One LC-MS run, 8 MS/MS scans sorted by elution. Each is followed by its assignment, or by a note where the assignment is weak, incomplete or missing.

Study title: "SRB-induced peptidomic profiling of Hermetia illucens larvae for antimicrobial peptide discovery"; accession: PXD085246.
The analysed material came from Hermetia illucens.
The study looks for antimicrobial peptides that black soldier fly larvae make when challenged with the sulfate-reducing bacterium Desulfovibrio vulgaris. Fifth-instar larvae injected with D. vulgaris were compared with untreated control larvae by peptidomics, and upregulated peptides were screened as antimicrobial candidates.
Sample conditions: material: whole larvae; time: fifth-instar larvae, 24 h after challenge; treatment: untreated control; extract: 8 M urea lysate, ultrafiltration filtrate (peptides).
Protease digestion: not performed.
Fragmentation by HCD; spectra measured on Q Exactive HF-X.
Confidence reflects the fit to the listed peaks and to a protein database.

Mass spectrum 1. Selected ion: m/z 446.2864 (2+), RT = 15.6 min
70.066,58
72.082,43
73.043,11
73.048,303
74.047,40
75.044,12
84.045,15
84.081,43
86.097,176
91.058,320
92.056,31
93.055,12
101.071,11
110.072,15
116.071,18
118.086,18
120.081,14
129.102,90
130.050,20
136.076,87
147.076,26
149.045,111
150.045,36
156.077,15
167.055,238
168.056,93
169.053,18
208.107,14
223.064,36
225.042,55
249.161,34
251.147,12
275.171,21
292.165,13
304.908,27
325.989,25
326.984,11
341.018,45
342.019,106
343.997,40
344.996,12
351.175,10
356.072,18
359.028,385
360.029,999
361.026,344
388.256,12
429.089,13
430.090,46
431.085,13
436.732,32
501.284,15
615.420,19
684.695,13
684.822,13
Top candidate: IYKVLKQ
Confidence: doubtful
Other candidates: none in contention
Assigned peaks: immonium V at 72.08; immonium Q-NH3 at 84.05; immonium K-NH3 at 84.08; immonium L/I at 86.10; immonium Q at 101.07; y1-NH3 at 130.05; immonium Y at 136.08; y1 at 147.08; a2 at 249.16; y2 at 275.17; y3 at 388.26; y5 at 615.42

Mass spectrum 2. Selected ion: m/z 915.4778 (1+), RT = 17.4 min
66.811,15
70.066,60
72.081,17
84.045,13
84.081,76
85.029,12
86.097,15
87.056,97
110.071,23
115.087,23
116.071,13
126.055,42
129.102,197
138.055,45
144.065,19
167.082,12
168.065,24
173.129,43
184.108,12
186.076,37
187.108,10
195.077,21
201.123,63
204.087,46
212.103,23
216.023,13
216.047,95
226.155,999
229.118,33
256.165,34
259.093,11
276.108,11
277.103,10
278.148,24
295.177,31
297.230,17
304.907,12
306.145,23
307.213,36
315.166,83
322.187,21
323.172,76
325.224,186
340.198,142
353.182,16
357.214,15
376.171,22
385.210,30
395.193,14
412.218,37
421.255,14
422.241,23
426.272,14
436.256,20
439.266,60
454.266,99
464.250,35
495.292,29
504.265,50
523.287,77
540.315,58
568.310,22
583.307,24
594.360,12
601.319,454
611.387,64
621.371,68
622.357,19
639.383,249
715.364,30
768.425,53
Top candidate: SLNPKVEE
Confidence: confident
Other candidates: none in contention
Assigned peaks: immonium P at 70.07; immonium V at 72.08; immonium E-H2O at 84.05; immonium K-NH3 at 84.08; immonium L/I at 86.10; immonium N at 87.06; a2 at 173.13; b2 at 201.12; y2-H2O at 259.09; y2 at 277.10; b3 at 315.17; int(PKV) at 325.22; int(NPK) at 340.20; int(KVE) at 357.21; y3 at 376.17; b4-NH3 at 395.19; b4 at 412.22; int(NPKV) at 439.27; int(PKVE) at 454.27; y4 at 504.27; b5-NH3 at 523.29; b5 at 540.32; y5-H2O at 583.31; y5 at 601.32; a6 at 611.39; b6-H2O at 621.37; b6-NH3 at 622.36; b6 at 639.38; y6 at 715.36; b7 at 768.43

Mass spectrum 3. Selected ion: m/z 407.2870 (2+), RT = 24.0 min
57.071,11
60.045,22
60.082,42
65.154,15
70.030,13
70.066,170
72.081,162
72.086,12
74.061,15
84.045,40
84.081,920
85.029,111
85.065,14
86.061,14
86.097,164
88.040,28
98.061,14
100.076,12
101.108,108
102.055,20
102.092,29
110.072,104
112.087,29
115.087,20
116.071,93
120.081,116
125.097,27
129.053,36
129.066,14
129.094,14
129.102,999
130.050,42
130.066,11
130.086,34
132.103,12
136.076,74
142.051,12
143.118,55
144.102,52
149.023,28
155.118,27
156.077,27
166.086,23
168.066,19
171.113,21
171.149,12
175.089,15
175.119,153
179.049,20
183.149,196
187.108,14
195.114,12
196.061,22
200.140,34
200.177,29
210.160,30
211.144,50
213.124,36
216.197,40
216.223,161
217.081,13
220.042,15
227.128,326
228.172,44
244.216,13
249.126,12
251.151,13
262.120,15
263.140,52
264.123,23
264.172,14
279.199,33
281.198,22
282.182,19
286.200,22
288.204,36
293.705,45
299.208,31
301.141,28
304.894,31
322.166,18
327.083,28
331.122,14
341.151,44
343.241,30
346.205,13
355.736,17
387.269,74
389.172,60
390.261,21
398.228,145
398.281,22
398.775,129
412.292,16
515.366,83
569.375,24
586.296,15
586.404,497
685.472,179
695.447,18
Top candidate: unknown

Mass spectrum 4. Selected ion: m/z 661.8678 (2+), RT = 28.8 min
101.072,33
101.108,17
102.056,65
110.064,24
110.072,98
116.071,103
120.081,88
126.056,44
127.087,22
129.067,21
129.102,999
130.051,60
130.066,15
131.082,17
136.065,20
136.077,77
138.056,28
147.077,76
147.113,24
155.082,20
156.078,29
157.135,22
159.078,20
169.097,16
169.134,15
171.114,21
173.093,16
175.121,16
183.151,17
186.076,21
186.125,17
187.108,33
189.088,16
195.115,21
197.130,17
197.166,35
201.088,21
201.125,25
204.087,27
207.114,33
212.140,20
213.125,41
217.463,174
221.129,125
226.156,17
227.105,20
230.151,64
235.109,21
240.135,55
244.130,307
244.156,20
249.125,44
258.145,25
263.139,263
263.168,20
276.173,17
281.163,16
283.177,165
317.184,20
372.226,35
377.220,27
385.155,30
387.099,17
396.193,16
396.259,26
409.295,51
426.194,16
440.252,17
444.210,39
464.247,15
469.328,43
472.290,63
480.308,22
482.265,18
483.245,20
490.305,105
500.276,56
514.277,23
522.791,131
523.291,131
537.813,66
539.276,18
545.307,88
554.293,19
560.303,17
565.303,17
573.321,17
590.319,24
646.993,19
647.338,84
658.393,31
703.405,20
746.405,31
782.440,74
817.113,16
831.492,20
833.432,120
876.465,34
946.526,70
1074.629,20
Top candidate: TFKLSVSSTKPQ
Confidence: confident
Other candidates: none in contention
Assigned peaks: immonium Q at 101.07; immonium K at 101.11; immonium F at 120.08; y1-H2O at 129.07; y1-NH3 at 130.05; y1 at 147.08; a2 at 221.13; y2-NH3 at 227.11; y2 at 244.13; b2 at 249.13; int(STK) at 317.18; y3 at 372.23; b3 at 377.22; b4-H2O at 472.29; b4 at 490.31; y10^2 at 537.81; y5 at 560.30; y6 at 647.34; b6-H2O at 658.39; y7 at 746.41; y8 at 833.43; y9 at 946.53; y10 at 1074.63

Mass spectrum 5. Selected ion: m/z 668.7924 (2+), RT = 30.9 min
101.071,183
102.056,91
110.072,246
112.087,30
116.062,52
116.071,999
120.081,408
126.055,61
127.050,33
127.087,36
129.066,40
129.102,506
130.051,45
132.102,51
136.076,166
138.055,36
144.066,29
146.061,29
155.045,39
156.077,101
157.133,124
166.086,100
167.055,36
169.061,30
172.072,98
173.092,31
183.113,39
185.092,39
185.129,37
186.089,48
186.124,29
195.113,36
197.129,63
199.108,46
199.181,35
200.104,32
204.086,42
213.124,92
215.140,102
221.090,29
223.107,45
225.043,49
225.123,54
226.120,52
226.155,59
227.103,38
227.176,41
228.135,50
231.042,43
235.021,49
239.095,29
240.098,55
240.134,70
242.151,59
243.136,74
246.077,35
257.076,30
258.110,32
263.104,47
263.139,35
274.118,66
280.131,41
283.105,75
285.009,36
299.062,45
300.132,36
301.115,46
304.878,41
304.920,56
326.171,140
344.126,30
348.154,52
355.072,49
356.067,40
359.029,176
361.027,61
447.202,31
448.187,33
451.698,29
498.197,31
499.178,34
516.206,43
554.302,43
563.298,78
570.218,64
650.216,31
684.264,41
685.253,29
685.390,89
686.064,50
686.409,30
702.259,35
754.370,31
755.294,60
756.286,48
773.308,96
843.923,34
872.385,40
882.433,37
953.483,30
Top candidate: QESGNADAVQGNF
Confidence: confident
Other candidates: none in contention
Assigned peaks: a1 at 101.07; immonium E at 102.06; immonium F at 120.08; y1 at 166.09; b2-H2O at 240.10; b2 at 258.11; y2-NH3 at 263.10; y2 at 280.13; y4-H2O at 447.20; y4-NH3 at 448.19; b5-H2O at 498.20; b5-NH3 at 499.18; b5 at 516.21; b6-NH3 at 570.22; b7-H2O at 684.26; b7-NH3 at 685.25; b7 at 702.26; b8-H2O at 755.29; b8-NH3 at 756.29; b8 at 773.31; b9 at 872.39

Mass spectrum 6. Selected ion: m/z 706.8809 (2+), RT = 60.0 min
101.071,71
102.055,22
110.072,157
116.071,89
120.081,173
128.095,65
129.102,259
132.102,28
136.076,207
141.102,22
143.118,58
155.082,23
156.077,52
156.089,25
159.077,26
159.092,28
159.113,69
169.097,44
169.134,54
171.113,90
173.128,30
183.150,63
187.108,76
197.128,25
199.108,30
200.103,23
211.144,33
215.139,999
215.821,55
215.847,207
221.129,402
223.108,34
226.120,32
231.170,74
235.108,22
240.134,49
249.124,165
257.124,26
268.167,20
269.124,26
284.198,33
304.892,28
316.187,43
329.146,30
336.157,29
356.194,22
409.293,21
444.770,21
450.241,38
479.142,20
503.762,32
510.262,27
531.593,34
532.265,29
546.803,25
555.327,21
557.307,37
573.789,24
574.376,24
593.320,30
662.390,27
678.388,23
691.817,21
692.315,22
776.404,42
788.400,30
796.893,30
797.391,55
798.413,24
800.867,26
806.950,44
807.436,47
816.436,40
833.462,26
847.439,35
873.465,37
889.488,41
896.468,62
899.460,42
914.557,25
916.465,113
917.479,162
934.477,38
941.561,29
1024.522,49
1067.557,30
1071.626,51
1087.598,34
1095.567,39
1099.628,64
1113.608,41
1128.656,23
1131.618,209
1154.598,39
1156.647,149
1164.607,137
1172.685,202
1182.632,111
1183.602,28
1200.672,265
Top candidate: TFSYGRALQASVL
Confidence: leaning
Other candidates: none in contention
Assigned peaks: immonium Q at 101.07; immonium F at 120.08; y1 at 132.10; immonium Y at 136.08; a2 at 221.13; y2 at 231.17; b2 at 249.12; b3 at 336.16; b9-H2O^2 at 503.76; b8 at 896.47; y9 at 914.56; b9 at 1024.52; b10 at 1095.57

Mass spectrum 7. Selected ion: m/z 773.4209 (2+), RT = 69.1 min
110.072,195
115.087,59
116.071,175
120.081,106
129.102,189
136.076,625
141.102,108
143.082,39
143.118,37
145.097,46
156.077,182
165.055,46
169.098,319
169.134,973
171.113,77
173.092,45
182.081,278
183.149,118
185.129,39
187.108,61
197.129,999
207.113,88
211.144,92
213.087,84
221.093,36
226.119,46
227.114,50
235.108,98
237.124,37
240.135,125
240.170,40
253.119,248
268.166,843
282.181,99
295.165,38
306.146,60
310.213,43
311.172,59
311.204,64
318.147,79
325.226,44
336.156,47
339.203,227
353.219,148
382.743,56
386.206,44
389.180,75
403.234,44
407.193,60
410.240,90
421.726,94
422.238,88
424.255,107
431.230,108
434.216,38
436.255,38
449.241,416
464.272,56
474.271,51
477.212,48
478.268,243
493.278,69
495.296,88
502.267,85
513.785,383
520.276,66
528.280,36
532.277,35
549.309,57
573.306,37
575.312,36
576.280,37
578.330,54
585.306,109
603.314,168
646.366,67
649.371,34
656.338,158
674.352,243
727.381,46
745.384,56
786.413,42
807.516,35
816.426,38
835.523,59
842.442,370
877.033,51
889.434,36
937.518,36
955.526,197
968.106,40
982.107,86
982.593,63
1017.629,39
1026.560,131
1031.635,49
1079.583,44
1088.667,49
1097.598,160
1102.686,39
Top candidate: APVAYTAPAIAAPVAY
Confidence: confident
Other candidates: none in contention
Assigned peaks: immonium Y at 136.08; a2 at 141.10; b2 at 169.10; y1 at 182.08; y2-H2O at 235.11; int(APA) at 240.14; a3 at 240.17; y2 at 253.12; b3 at 268.17; int(PAI) at 282.18; int(AYT-H2O) at 318.15; int(AYT) at 336.16; b4 at 339.20; int(APAI) at 353.22; int(AYTA) at 407.19; int(PAIAA) at 424.26; y4-H2O at 431.23; y4 at 449.24; a5 at 474.27; b5 at 502.27; y5 at 520.28; int(PVAYT) at 532.28; b6-H2O at 585.31; b6 at 603.31; b7-H2O at 656.34; b7 at 674.35; b9 at 842.44; b10-H2O at 937.52; b10 at 955.53; b11 at 1026.56; b12-H2O at 1079.58; b12 at 1097.60

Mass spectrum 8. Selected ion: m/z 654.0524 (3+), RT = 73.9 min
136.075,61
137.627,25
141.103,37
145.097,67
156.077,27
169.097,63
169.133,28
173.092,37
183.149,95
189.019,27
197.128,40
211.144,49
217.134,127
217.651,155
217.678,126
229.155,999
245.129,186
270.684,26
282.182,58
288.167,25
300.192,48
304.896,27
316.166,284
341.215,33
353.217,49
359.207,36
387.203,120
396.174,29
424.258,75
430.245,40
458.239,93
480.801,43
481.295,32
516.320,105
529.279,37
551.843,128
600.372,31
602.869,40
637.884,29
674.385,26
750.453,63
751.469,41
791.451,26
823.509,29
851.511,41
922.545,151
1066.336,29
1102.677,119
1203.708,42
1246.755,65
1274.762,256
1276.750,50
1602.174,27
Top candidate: TAPVAARLAAPIAAPFAAAPL
Confidence: fairly confident
Other candidates: none in contention
Assigned peaks: a2 at 145.10; b2 at 173.09; y2-H2O at 211.14; y2 at 229.16; y3-H2O at 282.18; y3 at 300.19; int(APF) at 316.17; y4-H2O at 353.22; int(AAPF) at 387.20; int(PFAAA) at 458.24; b14^2 at 637.88; b9 at 851.51; b10 at 922.55; b14 at 1274.76